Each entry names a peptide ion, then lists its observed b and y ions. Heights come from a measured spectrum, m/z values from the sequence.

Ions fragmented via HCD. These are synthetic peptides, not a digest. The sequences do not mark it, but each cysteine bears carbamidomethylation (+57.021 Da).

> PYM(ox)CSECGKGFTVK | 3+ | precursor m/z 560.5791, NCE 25
147.113 30 = y1 | 246.181 6 = y2 | 261.123 26 = b2 | 340.211 2 = y6++ | 347.229 3 = y3 | 368.721 3 = y7++ | 408.159 15 = b3 | 448.737 20 = y8++ | 494.297 1 = y4 | 513.258 2 = y9++ |
551.319 17 = y5 | 556.774 8 = y10++ | 565.209 1 = b9++ | 568.189 5 = b4 | 593.720 2 = b10++ | 636.789 36 = y11++ | 655.221 4 = b5 | 667.254 4 = b11++ | 679.414 3 = y6 | 710.307 100 = y12++ |
717.778 8 = b12++ | 736.435 11 = y7 | 767.312 8 = b13++ | 784.264 11 = b6 | 791.839 77 = y13++ | 896.466 7 = y8 | 944.295 4 = b7 | 1001.316 3 = b8 | 1025.508 2 = y9 | 1112.541 2 = y10 |
1129.411 1 = b9 | 1272.571 2 = y11

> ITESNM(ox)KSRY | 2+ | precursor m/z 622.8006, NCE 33
215.139 29 = b2 | 425.214 29 = y3 | 451.213 44 = y7++ | 515.735 32 = y8++ | 553.309 17 = y4 | 566.259 100 = y9++ | 700.345 10 = y5 | 814.388 15 = y6 | 901.420 46 = y7 | 1030.462 48 = y8 |
1131.510 18 = y9

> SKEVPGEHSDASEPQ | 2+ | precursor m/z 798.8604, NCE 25
147.076 5 = y1 | 216.134 7 = b2 | 244.129 100 = y2 | 345.177 7 = b3 | 373.172 2 = y3 | 444.245 24 = b4 | 460.204 1 = y4 | 531.241 1 = y5 | 533.744 1 = b10++ | 541.298 1 = b5 |
569.262 1 = b11++ | 612.778 1 = b12++ | 677.299 7 = b13++ | 725.826 8 = b14++ | 727.362 4 = b7 | 733.300 1 = y7 | 864.421 4 = b8 | 870.359 4 = y8 | 951.453 2 = b9 | 1056.423 1 = y10 |
1066.480 2 = b10 | 1137.517 4 = b11 | 1153.476 35 = y11 | 1224.549 5 = b12 | 1252.544 2 = y12 | 1353.592 59 = b13 | 1381.587 3 = y13

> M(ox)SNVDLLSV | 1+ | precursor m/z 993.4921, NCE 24
235.075 4 = b2 | 349.118 5 = b3 | 431.286 1 = y4 | 448.186 26 = b4 | 546.313 2 = y5 | 563.213 25 = b5 | 645.382 2 = y6 | 676.297 55 = b6 | 759.425 2 = y7 | 789.381 100 = b7 |
876.413 33 = b8

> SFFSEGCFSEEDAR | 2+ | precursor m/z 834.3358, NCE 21
175.119 8 = y1 | 235.108 44 = b2 | 246.156 16 = y2 | 361.183 11 = y3 | 382.176 28 = b3 | 469.208 13 = b4 | 490.226 12 = y4 | 598.251 12 = b5 | 600.235 4 = y10++ | 619.268 12 = y5 |
643.751 14 = y11++ | 655.272 6 = b6 | 706.300 38 = y6 | 717.286 100 = y12++ | 790.820 4 = y13++ | 815.303 9 = b7 | 853.369 36 = y7 | 962.371 7 = b8 | 1013.399 24 = y8 | 1049.403 3 = b9 |
1070.421 85 = y9 | 1178.446 3 = b10 | 1199.463 28 = y10 | 1286.495 54 = y11 | 1307.489 3 = b11 | 1422.515 4 = b12 | 1433.564 14 = y12 | 1493.553 2 = b13

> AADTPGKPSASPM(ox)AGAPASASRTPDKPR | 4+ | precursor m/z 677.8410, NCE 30
143.081 13 = b2 | 175.119 2 = y1 | 258.108 14 = b3 | 272.172 1 = y2 | 359.156 25 = b4 | 400.267 18 = y3 | 428.234 9 = y12+++ | 451.913 1 = y13+++ | 456.209 1 = b5 | 492.243 1 = b11++ |
494.599 1 = y15+++ | 513.230 1 = b6 | 540.770 1 = b12++ | 543.611 2 = y16+++ | 557.802 2 = y10++ | 575.962 100 = y17+++ | 593.320 2 = y11++ | 604.972 4 = y18+++ | 612.346 1 = y5 | 614.287 3 = b13++ |
641.325 2 = b7 | 641.847 45 = y12++ | 677.365 8 = y13++ | 678.317 29 = b15++ | 690.013 7 = y21+++ | 705.876 33 = y14++ | 713.835 1 = b16++ | 732.711 2 = y22+++ | 741.395 38 = y15++ | 751.718 4 = y23+++ |
784.069 48 = y24+++ | 814.912 11 = y16++ | 817.752 6 = y25+++ | 856.094 5 = y26+++ | 863.439 11 = y17++ | 879.773 1 = y27+++ | 896.447 3 = b10 | 906.955 2 = y18++ | 983.479 15 = b11 | 985.989 1 = y20++ |
1034.516 14 = y21++

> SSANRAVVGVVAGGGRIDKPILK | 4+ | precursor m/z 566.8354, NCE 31
147.113 26 = y1 | 175.071 6 = b2 | 187.144 2 = y3++ | 260.197 13 = y2 | 294.148 5 = b6++ | 343.683 5 = b7++ | 393.217 2 = b8++ | 408.919 1 = y12+++ | 421.728 13 = b9++ | 441.942 2 = y13+++ |
470.334 7 = y4 | 471.262 13 = b10++ | 516.253 5 = b5 | 520.796 2 = b11++ | 548.846 8 = y10++ | 556.304 4 = b18+++ | 577.356 62 = y11++ | 587.290 13 = b6 | 612.875 100 = y12++ | 631.354 2 = b20+++ |
662.409 64 = y13++ | 673.744 5 = y20+++ | 686.358 36 = b7 | 697.423 20 = y21+++ | 711.943 7 = y14++ | 740.454 39 = y15++ | 785.426 13 = b8 | 789.988 16 = y16++ | 842.448 38 = b9 | 941.516 25 = b10

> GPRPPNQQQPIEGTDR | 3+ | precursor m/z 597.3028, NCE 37
155.081 2 = b2 | 175.119 19 = y1 | 204.621 1 = b4++ | 253.148 3 = b5++ | 290.146 2 = y2 | 310.169 8 = b6++ | 311.183 20 = b3 | 374.198 13 = b7++ | 391.194 1 = y3 | 394.201 7 = y7++ |
408.235 3 = b4 | 438.228 11 = b8++ | 448.215 24 = y4 | 502.257 11 = b9++ | 550.783 1 = b10++ | 577.258 27 = y5 | 619.331 26 = b6 | 690.342 14 = y6 | 740.363 2 = y13++ | 747.390 18 = b7 |
787.394 100 = y7 | 818.414 1 = y14++ | 875.448 13 = b8 | 915.453 7 = y8 | 1003.507 8 = b9 | 1043.512 3 = y9

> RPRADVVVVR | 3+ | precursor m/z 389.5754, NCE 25
175.119 21 = y1 | 205.635 4 = b3++ | 236.666 1 = y4++ | 241.153 2 = b4++ | 254.161 2 = b2 | 274.187 4 = y2 | 298.667 100 = b5++ | 348.201 6 = b6++ | 373.256 20 = y3 | 397.735 14 = b7++ |
447.269 30 = b8++ | 457.283 2 = y8++ | 472.324 19 = y4 | 496.804 22 = b9++ | 505.809 33 = y9++ | 571.393 54 = y5 | 686.420 2 = y6 | 757.457 3 = y7 | 893.532 1 = b8